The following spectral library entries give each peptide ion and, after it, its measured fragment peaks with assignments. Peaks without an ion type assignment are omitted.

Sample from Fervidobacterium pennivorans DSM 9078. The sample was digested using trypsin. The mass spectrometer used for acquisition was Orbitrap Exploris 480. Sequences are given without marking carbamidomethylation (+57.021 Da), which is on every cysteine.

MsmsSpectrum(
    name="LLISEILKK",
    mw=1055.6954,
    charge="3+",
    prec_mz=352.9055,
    mz=[129.1020,130.0863,147.1126,173.1281,183.1124,189.0867,199.0717,199.1801,201.1227,215.1393,217.0813,227.1751,242.1860,243.1334,257.1970,275.2073,312.1548,314.2057,330.1654,355.2689,359.2271,370.2815,388.2907,406.7650,415.7702,443.2474,472.3152,501.3759,538.3258,612.4039,630.4161,699.4391,717.4487,830.5330],
    i=[46,7,15,13,2,6,2,100,9,2,15,21,20,2,6,24,5,1,33,1,8,1,16,3,7,12,2,14,1,3,15,3,92,8],
    label=["y_1-H2O","y_1-NH3","y_1","int. IS-CO","int. IS-H2O","int. SE-CO","int. SE-H2O","a_2","int. IS","int. EI-CO","int. SE","b_2","int. LK","int. EI","y_2-H2O","y_2","int. ISE-H2O","int. LIS","int. ISE","int. ILK","y_6²⁺","y_3-H2O","y_3","y_7-H2O²⁺","y_7²⁺","int. LISE","y_8²⁺","y_4","b_5-H2O","y_5-H2O","y_5","y_6-H2O","y_6","y_7"]
)
Probability correct: 0.99

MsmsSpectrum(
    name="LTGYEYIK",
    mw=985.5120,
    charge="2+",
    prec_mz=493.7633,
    mz=[129.1021,130.0863,136.0756,147.1126,187.1440,197.1286,215.1387,254.1509,260.1963,350.1335,423.2644,451.1821,513.1981,552.3031,772.3836,873.4327],
    i=[70,14,100,35,56,6,23,7,17,36,14,12,15,11,53,46],
    label=["y_1-H2O","y_1-NH3","Y immonium","y_1","a_2","b_2-H2O","b_2","b_3-H2O","y_2","int. GYE","y_3","int. TGYE","int. GYEY","y_4","y_6","y_7"]
)
Probability correct: 0.99

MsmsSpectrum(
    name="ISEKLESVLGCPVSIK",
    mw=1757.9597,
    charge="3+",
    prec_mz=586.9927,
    mz=[129.1021,130.0861,133.0429,147.1126,173.1282,201.1232,215.1387,272.1771,284.1595,347.2293,458.2594,543.3496,703.3807,760.4015,769.4138,787.4218,868.4781,873.4919,886.4883],
    i=[22,3,5,7,3,3,100,3,3,6,3,15,4,21,4,7,3,9,7],
    label=["y_1-H2O","y_1-NH3","C(cam) immonium","y_1","a_2","b_2","y_4-NH3²⁺","y_5²⁺","int. PVS","y_3","b_4","y_5","y_6","y_7","b_7-H2O","b_7","b_8-H2O","y_8","b_8"]
)
Probability correct: 0.99

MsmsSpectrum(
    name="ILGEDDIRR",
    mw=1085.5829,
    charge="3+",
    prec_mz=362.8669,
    mz=[143.1174,159.0761,171.1121,175.1184,187.0707,199.1798,222.6550,227.1749,280.1682,314.1928,337.6818,402.1993,427.2778,430.7134,444.3036,487.2550,542.3027,657.3273,843.3964],
    i=[5,20,6,39,10,36,64,6,24,5,15,5,6,100,5,80,5,13,9],
    label=["int. LG-CO","int. GE-CO","int. LG","y_1","int. GE","a_2","y_3²⁺","b_2","y_4²⁺","y_2-NH3","y_5²⁺","y_6²⁺","y_3-NH3","y_7²⁺","y_3","y_8²⁺","y_4-NH3","y_5-NH3","y_7-NH3"]
)
Probability correct: 0.99

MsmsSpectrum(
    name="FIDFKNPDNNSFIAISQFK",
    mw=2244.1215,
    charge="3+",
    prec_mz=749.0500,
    mz=[120.0807,129.1021,130.0867,147.1129,185.1283,201.1231,207.1128,216.0972,229.1174,233.1647,235.1073,261.1593,276.1707,294.1812,376.1867,505.2409,509.2713,605.3310,622.3574,693.3925,765.3936,806.4760,953.5474,1040.5762,1480.7440],
    i=[100,52,4,10,5,8,11,4,6,66,10,14,5,8,9,9,20,4,12,30,6,20,10,6,11],
    label=["F immonium","y_1-H2O","y_1-NH3","y_1","int. IA","int. IS","int. SF-CO","int. SQ","int. ID","a_2","int. SF","b_2","y_2-H2O","y_2","b_3","b_4-H2O","y_4","y_5-NH3","y_5","y_6","b_6","y_7","y_8","y_9","y_13"]
)
Probability correct: 0.99

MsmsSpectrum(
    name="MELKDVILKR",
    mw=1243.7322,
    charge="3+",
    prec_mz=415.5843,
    mz=[175.1188,208.6520,233.0950,261.0904,265.1945,286.1874,303.2137,314.7288,357.2150,436.2898,492.8290,529.3806,548.3489,557.3519,628.4480,716.3635,743.4769,871.5703],
    i=[93,9,46,28,13,8,40,14,10,44,24,50,46,17,37,24,100,20],
    label=["y_1","y_3²⁺","a_2","b_2","y_4²⁺","y_2-NH3","y_2","y_5²⁺","int. LKD","y_7²⁺","y_8²⁺","y_4","y_9-H2O²⁺","y_9²⁺","y_5","b_6","y_6","y_7"]
)
Probability correct: 0.99